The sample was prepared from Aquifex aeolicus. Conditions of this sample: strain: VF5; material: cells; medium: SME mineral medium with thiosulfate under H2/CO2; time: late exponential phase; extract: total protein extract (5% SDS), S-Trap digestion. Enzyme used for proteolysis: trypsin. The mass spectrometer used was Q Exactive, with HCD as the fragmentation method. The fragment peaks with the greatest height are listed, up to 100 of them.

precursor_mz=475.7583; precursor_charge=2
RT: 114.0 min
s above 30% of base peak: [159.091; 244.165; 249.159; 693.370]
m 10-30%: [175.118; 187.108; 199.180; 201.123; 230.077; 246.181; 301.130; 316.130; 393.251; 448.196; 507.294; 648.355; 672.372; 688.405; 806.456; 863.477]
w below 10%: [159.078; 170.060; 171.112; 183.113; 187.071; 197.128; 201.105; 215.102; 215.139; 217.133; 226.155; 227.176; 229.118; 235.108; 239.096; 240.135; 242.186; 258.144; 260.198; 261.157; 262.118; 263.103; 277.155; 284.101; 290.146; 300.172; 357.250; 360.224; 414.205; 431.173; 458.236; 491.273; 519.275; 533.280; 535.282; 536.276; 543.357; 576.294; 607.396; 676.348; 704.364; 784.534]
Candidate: SGIWNFVK
Confidence: almost certain
Next best: -
Mods: none
Chemical formula: C46H67N11O11
Monoisotopic mass: 949.5022 Da
Mass error: -0.1 ppm
Share of listed intensity explained: 36%
Bonds covered: 6 of 7
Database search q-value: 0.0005
From protein: Uncharacterized lipoprotein aq_1262 (aq_1262, O67301)
Taxon: Aquifex aeolicus
Marked peaks:
246.181,y2
393.251,y3
507.294,y4
693.370,y5
806.456,y6
863.477,y7
258.144,b3
676.348,y5-NH3
240.135,b3-H2O
448.196,int WNF
159.091,immonium W